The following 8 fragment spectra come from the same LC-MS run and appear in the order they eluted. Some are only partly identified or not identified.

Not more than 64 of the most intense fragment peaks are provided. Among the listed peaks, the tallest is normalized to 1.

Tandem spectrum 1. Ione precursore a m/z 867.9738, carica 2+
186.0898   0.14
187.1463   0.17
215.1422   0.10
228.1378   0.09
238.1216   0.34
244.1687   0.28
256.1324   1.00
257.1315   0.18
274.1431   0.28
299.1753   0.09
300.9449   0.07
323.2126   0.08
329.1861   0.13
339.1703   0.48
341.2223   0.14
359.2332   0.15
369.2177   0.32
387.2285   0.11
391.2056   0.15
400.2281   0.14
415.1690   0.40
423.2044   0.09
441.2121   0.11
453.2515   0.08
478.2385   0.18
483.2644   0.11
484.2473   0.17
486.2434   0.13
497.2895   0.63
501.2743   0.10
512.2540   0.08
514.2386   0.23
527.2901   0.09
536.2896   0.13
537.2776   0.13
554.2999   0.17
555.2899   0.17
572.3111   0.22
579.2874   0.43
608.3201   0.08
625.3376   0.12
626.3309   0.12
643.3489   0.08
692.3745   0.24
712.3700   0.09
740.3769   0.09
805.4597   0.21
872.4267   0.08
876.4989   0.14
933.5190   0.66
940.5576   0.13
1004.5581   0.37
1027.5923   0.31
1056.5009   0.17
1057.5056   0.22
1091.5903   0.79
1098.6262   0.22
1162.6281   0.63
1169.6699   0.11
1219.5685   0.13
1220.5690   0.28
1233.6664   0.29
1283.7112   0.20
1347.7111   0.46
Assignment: ATTINAASAGALITSM[Oxidation]PK at M+1
Match confidence: near certain
Not ruled out: -
Chemical formula: C73H128N20O26S | Monoisotopic mass: 1732.9029 Da | Measured neutral mass: 1733.933 Da (M+1 peak)
Annotated peaks:
m/z 186.0898: NA internal
m/z 187.1463: TI-CO internal
m/z 215.1422: TI internal
m/z 228.1378: IN internal
m/z 244.1687: y2
m/z 256.1324: b3-H2O
m/z 274.1431: b3
m/z 299.1753: INA internal
m/z 329.1861: TIN internal
m/z 359.2332: a4
m/z 369.2177: b4-H2O
m/z 387.2285: b4
m/z 391.2056: y3
m/z 478.2385: y4
m/z 483.2644: b5-H2O
m/z 484.2473: b5-NH3
m/z 501.2743: b5
m/z 554.2999: b6-H2O
m/z 555.2899: b6-NH3
m/z 572.3111: b6
m/z 579.2874: y5
m/z 625.3376: b7-H2O
m/z 643.3489: b7
m/z 692.3745: y6
m/z 712.3700: b8-H2O
m/z 805.4597: y7
m/z 876.4989: y8
m/z 933.5190: y9
m/z 940.5576: y10-CH4SO
m/z 1004.5581: y10
m/z 1027.5923: y11-CH4SO
m/z 1091.5903: y11
m/z 1098.6262: y12-CH4SO
m/z 1162.6281: y12
m/z 1169.6699: y13-CH4SO
m/z 1233.6664: y13
m/z 1283.7112: y14-CH4SO
m/z 1347.7111: y14

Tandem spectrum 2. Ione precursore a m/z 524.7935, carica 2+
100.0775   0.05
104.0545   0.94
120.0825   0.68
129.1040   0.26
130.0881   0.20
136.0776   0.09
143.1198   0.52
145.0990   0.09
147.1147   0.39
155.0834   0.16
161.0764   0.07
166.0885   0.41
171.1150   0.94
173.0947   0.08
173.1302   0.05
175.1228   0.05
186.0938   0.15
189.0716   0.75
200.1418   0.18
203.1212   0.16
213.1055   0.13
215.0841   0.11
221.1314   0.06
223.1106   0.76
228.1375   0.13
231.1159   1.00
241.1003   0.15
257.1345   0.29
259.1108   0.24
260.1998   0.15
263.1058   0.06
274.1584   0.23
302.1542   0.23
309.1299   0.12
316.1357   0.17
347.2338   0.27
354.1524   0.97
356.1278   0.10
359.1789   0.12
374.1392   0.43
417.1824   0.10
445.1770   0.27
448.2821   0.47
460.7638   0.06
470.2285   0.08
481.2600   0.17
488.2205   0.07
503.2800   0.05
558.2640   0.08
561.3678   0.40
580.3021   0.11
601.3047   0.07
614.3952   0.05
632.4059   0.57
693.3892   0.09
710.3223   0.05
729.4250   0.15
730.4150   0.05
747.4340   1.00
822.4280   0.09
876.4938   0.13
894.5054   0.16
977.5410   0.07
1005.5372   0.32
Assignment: AT[Dehydrated]FDALTSLK
Match confidence: toss-up
Not ruled out: ATFD[Dehydrated]ALTSLK [toss-up]
The peaks do not settle the modification site.
Taxon: Leuconostoc gelidum | Measured neutral mass: 1047.572 Da
Annotated peaks (first sequence):
m/z 120.0825: imm. F
m/z 129.1040: y1-H2O
m/z 130.0881: y1-NH3
m/z 147.1147: y1
m/z 155.0834: b2
m/z 260.1998: y2
m/z 274.1584: a3
m/z 302.1542: b3
m/z 347.2338: y3
m/z 417.1824: b4
m/z 448.2821: y4
m/z 488.2205: b5
m/z 561.3678: y5
m/z 601.3047: b6
m/z 614.3952: y6-H2O
m/z 632.4059: y6
m/z 729.4250: y7-H2O
m/z 747.4340: y7
m/z 876.4938: y8-H2O
m/z 894.5054: y8
m/z 977.5410: y9

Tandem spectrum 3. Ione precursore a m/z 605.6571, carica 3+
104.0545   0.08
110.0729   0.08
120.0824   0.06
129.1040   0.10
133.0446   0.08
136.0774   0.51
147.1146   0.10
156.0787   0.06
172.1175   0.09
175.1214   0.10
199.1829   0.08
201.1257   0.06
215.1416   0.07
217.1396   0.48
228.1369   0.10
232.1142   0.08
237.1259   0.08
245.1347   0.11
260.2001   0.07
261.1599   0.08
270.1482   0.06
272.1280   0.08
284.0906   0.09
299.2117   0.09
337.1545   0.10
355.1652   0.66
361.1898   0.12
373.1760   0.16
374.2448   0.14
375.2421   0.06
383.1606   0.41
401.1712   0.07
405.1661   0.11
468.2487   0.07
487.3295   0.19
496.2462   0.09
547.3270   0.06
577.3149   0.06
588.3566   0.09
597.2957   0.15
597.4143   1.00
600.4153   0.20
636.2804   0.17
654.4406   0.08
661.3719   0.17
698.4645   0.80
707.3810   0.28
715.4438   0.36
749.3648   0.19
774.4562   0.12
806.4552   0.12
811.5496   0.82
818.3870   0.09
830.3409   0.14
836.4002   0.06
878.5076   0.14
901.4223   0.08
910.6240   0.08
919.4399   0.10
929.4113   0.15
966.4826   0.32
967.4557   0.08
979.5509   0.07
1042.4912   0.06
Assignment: NSLSHN[Ammonia-loss]LSTYDLLNIK
Match confidence: likely
Not ruled out: -
Measured neutral mass: 1813.949 Da
Annotated peaks:
m/z 110.0729: imm. H
m/z 129.1040: y1-H2O
m/z 136.0774: imm. Y
m/z 147.1146: y1
m/z 260.2001: y2
m/z 374.2448: y3
m/z 487.3295: y4
m/z 600.4153: y5
m/z 636.2804: b6
m/z 707.3810: y12 2+
m/z 715.4438: y6
m/z 749.3648: b7
m/z 818.3870: b8-H2O
m/z 836.4002: b8
m/z 878.5076: y7
m/z 919.4399: b9-H2O
m/z 979.5509: y8

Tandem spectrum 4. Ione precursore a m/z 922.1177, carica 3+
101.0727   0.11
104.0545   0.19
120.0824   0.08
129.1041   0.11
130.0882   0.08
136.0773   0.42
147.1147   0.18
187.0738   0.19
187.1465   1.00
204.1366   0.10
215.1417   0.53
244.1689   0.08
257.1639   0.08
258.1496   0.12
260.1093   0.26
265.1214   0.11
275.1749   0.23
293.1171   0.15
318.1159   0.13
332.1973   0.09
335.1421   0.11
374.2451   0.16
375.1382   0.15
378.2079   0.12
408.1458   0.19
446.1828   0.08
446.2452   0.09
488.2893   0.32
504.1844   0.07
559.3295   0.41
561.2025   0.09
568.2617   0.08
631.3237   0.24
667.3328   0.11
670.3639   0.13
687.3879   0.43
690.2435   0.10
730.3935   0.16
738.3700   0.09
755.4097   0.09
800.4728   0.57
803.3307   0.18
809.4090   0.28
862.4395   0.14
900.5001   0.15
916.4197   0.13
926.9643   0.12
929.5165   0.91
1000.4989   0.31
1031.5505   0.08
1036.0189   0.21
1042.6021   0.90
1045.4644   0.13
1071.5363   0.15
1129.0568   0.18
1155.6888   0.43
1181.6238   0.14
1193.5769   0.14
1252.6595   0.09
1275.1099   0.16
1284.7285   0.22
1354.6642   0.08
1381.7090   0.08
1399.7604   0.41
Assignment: TLYEDAAFELQQGEHMGIVGQNGAGK at M+1
Match confidence: near certain
Not ruled out: -
Chemical formula: C119H183N33O41S | Monoisotopic mass: 2762.2970 Da | Measured neutral mass: 2763.331 Da (M+1 peak)
Annotated peaks:
m/z 101.0727: imm. Q
m/z 104.0545: imm. M
m/z 120.0824: imm. F
m/z 129.1041: y1-H2O
m/z 130.0882: y1-NH3
m/z 136.0773: imm. Y
m/z 147.1147: y1
m/z 187.1465: a2
m/z 204.1366: y2
m/z 215.1417: b2
m/z 257.1639: y3-H2O
m/z 258.1496: y3-NH3
m/z 275.1749: y3
m/z 332.1973: y4
m/z 378.2079: b3
m/z 408.1458: YED internal
m/z 446.2452: y5
m/z 631.3237: y7
m/z 730.3935: y8
m/z 862.4395: y17 2+
m/z 900.5001: y10
m/z 926.9643: y18 2+
m/z 1000.4989: y19 2+
m/z 1031.5505: y11
m/z 1036.0189: y20 2+
m/z 1071.5363: y21 2+
m/z 1129.0568: y22 2+
m/z 1193.5769: y23 2+
m/z 1275.1099: y24 2+
m/z 1354.6642: y14

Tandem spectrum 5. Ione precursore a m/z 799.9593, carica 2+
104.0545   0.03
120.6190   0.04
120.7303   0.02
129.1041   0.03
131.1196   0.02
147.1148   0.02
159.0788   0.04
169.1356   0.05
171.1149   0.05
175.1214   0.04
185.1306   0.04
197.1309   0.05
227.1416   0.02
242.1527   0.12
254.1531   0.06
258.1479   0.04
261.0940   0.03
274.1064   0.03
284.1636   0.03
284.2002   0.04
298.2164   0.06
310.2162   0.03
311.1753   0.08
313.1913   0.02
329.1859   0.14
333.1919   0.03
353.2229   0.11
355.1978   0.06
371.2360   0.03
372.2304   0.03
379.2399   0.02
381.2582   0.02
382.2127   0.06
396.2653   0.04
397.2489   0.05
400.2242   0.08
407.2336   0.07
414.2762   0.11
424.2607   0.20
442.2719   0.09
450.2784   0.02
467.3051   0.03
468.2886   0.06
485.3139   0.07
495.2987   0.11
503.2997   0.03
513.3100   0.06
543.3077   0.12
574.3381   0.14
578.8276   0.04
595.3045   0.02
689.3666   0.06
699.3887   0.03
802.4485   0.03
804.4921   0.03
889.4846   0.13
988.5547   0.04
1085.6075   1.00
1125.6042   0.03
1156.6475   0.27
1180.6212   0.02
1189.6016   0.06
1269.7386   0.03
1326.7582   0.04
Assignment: ASLGLAPVSLDAGLSAR at M+1
Match confidence: near certain
Not ruled out: -
Chemical formula: C69H120N20O23 | Monoisotopic mass: 1596.8835 Da | Taxon: Leuconostoc gasicomitatum | Measured neutral mass: 1597.904 Da (M+1 peak)
Annotated peaks:
m/z 159.0788: b2
m/z 169.1356: PV-CO internal
m/z 171.1149: LG internal
m/z 175.1214: y1
m/z 185.1306: LA internal
m/z 197.1309: PV internal
m/z 242.1527: GLA internal
m/z 254.1531: b3-H2O
m/z 258.1479: SLG internal
m/z 284.1636: PVS internal
m/z 284.2002: LGL internal
m/z 311.1753: b4-H2O
m/z 329.1859: b4
m/z 333.1919: y3
m/z 371.2360: SLGL internal
m/z 397.2489: PVSL internal
m/z 414.2762: a5
m/z 424.2607: b5-H2O
m/z 442.2719: b5
m/z 485.3139: a6
m/z 495.2987: b6-H2O
m/z 503.2997: y5
m/z 513.3100: b6
m/z 543.3077: y11 2+
m/z 574.3381: y6
m/z 578.8276: y12 2+
m/z 689.3666: y7
m/z 802.4485: y8
m/z 889.4846: y9
m/z 988.5547: y10
m/z 1085.6075: y11
m/z 1156.6475: y12
m/z 1269.7386: y13
m/z 1326.7582: y14

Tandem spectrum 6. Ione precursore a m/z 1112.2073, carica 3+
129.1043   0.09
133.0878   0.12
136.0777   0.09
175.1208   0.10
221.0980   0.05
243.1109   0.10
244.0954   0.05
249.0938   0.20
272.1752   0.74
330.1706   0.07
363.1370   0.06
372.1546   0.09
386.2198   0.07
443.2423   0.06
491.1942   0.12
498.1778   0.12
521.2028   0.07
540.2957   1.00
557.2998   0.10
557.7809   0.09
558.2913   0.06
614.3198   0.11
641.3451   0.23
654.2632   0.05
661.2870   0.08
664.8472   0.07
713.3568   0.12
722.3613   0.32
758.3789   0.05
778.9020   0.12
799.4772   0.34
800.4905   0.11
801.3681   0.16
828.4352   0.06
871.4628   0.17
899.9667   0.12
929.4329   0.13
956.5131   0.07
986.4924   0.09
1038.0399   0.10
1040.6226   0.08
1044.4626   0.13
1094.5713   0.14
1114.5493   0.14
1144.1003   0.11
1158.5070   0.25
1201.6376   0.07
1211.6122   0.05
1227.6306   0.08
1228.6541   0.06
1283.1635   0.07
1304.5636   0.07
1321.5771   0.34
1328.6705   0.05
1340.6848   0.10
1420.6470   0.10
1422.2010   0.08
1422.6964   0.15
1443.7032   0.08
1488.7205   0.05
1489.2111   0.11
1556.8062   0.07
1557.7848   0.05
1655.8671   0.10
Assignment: M[Oxidation]TNQYDYDVLYLGSGHGTFDGAIPLAQSGVK at M+1
Match confidence: very likely
Not ruled out: -
Chemical formula: C148H221N37O49S | Monoisotopic mass: 3332.5660 Da | Measured neutral mass: 3333.600 Da (M+1 peak)
Annotated peaks:
m/z 129.1043: y1-H2O
m/z 136.0777: imm. Y
m/z 221.0980: a2
m/z 244.0954: DGA internal
m/z 249.0938: b2
m/z 363.1370: b3
m/z 491.1942: b4
m/z 521.2028: NQYD internal
m/z 654.2632: b5
m/z 799.4772: y8
m/z 871.4628: y18 2+
m/z 899.9667: y19 2+
m/z 956.5131: y20 2+
m/z 1038.0399: y21 2+
m/z 1040.6226: y11
m/z 1094.5713: y22 2+
m/z 1201.6376: y24 2+
m/z 1283.1635: y25 2+
m/z 1340.6848: y26 2+
m/z 1422.2010: y27 2+
m/z 1422.6964: y27 2+ M+1

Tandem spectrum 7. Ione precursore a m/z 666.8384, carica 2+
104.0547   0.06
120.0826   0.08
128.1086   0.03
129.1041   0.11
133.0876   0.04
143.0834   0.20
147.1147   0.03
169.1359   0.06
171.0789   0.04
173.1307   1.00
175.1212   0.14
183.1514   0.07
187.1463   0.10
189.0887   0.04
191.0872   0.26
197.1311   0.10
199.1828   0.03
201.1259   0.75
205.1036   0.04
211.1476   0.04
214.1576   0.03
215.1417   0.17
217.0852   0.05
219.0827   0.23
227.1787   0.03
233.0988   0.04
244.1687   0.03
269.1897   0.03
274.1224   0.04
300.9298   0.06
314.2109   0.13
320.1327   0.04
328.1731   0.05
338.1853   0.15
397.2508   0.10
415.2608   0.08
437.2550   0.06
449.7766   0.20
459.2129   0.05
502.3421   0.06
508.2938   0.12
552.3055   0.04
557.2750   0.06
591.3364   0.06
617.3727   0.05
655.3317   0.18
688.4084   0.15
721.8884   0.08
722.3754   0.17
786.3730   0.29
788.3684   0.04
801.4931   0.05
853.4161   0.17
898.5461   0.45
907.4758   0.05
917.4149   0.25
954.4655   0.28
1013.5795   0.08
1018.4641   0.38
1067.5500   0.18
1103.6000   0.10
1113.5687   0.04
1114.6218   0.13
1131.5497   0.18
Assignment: SILTMMM[Oxidation]AVYR at M+1
Match confidence: very likely
Not ruled out: -
Chemical formula: C57H98N14O16S3 | Monoisotopic mass: 1330.6447 Da | Measured neutral mass: 1331.662 Da (M+1 peak)
Annotated peaks:
m/z 104.0547: imm. M
m/z 173.1307: a2
m/z 175.1212: y1
m/z 187.1463: LT-CO internal
m/z 191.0872: M[Oxidation]A-CO internal
m/z 197.1311: LT-H2O internal
m/z 199.1828: IL-CO internal
m/z 201.1259: b2
m/z 205.1036: TM-CO internal
m/z 215.1417: LT internal
m/z 219.0827: M[Oxidation]A internal
m/z 227.1787: IL internal
m/z 233.0988: TM internal
m/z 314.2109: b3
m/z 328.1731: y5 2+
m/z 338.1853: y2
m/z 397.2508: b4-H2O
m/z 415.2608: b4
m/z 437.2550: y3
m/z 459.2129: y7 2+
m/z 508.2938: y4
m/z 557.2750: y9-H2O 2+
m/z 591.3364: y5-CH4SO
m/z 655.3317: y5
m/z 722.3754: y6-CH4SO
m/z 786.3730: y6
m/z 853.4161: y7-CH4SO
m/z 917.4149: y7
m/z 954.4655: y8-CH4SO
m/z 1018.4641: y8
m/z 1067.5500: y9-CH4SO
m/z 1131.5497: y9

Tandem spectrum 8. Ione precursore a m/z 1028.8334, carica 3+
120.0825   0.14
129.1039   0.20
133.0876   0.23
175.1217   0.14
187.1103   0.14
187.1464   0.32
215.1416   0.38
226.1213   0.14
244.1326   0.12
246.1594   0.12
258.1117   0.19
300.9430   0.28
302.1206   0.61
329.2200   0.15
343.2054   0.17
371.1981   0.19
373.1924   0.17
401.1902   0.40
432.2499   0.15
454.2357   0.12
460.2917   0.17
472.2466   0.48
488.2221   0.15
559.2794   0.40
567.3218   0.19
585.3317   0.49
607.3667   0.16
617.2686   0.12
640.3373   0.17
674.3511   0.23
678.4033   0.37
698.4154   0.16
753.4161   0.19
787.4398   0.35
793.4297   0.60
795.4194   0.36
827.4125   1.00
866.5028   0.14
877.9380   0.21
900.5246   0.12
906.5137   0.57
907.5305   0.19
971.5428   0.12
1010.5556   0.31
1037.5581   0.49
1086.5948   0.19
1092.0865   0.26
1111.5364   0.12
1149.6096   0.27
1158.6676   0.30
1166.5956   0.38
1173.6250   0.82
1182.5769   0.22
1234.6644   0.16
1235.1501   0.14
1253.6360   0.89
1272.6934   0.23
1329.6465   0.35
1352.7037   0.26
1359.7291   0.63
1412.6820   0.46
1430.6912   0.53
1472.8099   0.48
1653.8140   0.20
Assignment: ITMNDIATHNAFTPGM[Oxidation]VSEMIDAFTIAR at M+1
Match confidence: likely
Not ruled out: ITMNDIATHNAFTP[Oxidation]GMVSEMIDAFTIAR at M+1 [long shot]
The peaks do not settle the modification site.
Measured neutral mass: 3083.478 Da (M+1 peak)
Annotated peaks (first sequence):
m/z 120.0825: imm. F
m/z 175.1217: y1
m/z 187.1103: VS internal
m/z 187.1464: a2
m/z 215.1416: b2
m/z 246.1594: y2
m/z 302.1206: PGM[Oxidation] internal
m/z 401.1902: PGM[Oxidation]V internal
m/z 460.2917: y4
m/z 488.2221: PGM[Oxidation]VS internal
m/z 607.3667: y5
m/z 617.2686: PGM[Oxidation]VSE internal
m/z 678.4033: y6
m/z 793.4297: y7
m/z 827.4125: y15 2+
m/z 877.9380: y16 2+
m/z 906.5137: y8
m/z 1037.5581: y9
m/z 1111.5364: b10
m/z 1166.5956: y10
m/z 1182.5769: b11
m/z 1253.6360: y11
m/z 1329.6465: b12
m/z 1352.7037: y12
m/z 1412.6820: b13-H2O
m/z 1430.6912: b13
m/z 1653.8140: y15

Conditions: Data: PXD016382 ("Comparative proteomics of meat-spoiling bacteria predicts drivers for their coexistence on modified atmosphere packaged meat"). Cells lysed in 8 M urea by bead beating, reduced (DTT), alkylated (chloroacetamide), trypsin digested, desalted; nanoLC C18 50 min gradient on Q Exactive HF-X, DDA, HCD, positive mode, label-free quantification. Sample conditions: material: bacterial cells; medium: meat simulation medium; time: exponential growth phase. The digesting enzyme was trypsin. The mass spectrometer used was Q Exactive HF-X, with HCD as the fragmentation method.